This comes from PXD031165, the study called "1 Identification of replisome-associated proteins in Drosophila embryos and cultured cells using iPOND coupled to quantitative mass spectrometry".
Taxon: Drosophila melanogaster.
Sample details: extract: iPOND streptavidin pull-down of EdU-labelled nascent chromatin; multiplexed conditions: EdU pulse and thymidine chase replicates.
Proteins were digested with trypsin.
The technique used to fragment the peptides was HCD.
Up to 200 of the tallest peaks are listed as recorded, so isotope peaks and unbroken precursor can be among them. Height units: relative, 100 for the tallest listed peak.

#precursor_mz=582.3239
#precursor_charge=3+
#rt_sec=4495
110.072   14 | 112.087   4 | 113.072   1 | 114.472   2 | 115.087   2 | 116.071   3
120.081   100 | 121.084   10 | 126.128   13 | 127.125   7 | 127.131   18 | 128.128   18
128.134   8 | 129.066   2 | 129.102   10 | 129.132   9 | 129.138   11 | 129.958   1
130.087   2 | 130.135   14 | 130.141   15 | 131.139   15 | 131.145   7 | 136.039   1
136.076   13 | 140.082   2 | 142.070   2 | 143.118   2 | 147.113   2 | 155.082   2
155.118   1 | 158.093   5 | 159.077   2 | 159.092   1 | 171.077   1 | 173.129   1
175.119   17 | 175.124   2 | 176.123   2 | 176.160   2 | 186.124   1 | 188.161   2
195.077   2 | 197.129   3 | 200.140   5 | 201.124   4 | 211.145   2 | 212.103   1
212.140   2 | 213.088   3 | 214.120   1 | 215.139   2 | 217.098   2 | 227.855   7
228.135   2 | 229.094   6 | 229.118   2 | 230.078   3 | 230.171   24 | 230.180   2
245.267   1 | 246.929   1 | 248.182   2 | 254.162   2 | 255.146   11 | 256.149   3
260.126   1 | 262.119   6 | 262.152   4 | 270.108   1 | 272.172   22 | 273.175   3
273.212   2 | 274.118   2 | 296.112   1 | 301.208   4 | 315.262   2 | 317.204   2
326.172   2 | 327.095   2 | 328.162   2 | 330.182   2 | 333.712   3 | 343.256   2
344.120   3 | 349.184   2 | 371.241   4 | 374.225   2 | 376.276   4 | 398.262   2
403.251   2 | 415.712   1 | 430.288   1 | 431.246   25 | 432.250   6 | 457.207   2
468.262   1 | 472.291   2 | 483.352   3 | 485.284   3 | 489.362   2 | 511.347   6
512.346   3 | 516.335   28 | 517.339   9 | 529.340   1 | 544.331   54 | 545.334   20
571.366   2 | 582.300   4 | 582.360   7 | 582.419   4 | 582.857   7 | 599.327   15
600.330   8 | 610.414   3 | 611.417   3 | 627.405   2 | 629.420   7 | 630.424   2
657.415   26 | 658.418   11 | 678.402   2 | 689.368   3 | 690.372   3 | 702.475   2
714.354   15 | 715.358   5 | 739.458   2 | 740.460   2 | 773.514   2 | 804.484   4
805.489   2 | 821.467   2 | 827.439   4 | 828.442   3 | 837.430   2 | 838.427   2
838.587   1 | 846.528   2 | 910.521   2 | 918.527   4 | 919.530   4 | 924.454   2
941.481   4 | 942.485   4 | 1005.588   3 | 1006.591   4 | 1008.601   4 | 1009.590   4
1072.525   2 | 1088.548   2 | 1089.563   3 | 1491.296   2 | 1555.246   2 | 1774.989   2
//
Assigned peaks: 112.087 imm(R-NH3) | 120.081 imm(F) | 121.084 imm(F) iso1 | 126.128 reporter ion | 127.125 reporter ion | 127.131 reporter ion | 128.128 reporter ion | 128.134 reporter ion | 129.132 reporter ion | 129.138 reporter ion | 130.135 reporter ion | 130.141 reporter ion | 131.139 reporter ion | 131.145 reporter ion | 158.093 y1-NH3 | 175.119 y1 | 176.123 y1 iso1 | 186.124 y3++ | 197.129 internal-VP | 200.140 internal-NL-CO | 201.124 internal-LD-CO | 214.120 internal-NV | 228.135 internal-NL | 229.094 internal-NN | 229.118 internal-LD | 230.078 internal-DN | 230.171 intact tag | 254.162 y2-H2O | 255.146 y2-NH3 | 256.149 y2-NH3 iso1 | 262.119 internal-FN | 272.172 y2 | 273.175 y2 iso1 | 317.204 b1 | 328.162 internal-NNV | 344.120 internal-DNN | 371.241 y3 | 374.225 b2 | 403.251 a3 | 431.246 b3 | 432.250 b3 iso1 | 457.207 internal-NLDN | 468.262 y4-NH3 | 485.284 y4 | 516.335 a4 | 517.339 a4 iso1 | 544.331 b4 | 545.334 b4 iso1 | 599.327 y5 | 600.330 y5 iso1 | 629.420 a5 | 630.424 a5 iso1 | 657.415 b5 | 658.418 b5 iso1 | 714.354 y6 | 715.358 y6 iso1 | 804.484 b6 | 805.489 b6 iso1 | 827.439 y7 | 828.442 y7 iso1 | 918.527 b7 | 919.530 b7 iso1 | 924.454 y8-NH3 | 941.481 y8 | 942.485 y8 iso1 | 1088.548 y9
Putative IDs:
#1 (tmt)-SGGLIFNLDNNVPR [0.99]
Mods: a TMT 6/10/11-plex tag on the N-terminus | Chemical formula: C74[13C]4H126N21[15N]O23 | Matched intensity: 73% | Cleavages seen: 13 of 13 | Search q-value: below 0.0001 | Source protein: Trafficking protein particle complex subunit (Trs23, Q9VLI9) | Position in protein: 12-25 | Taxon: Drosophila melanogaster | Order not fixed by the main ion series: none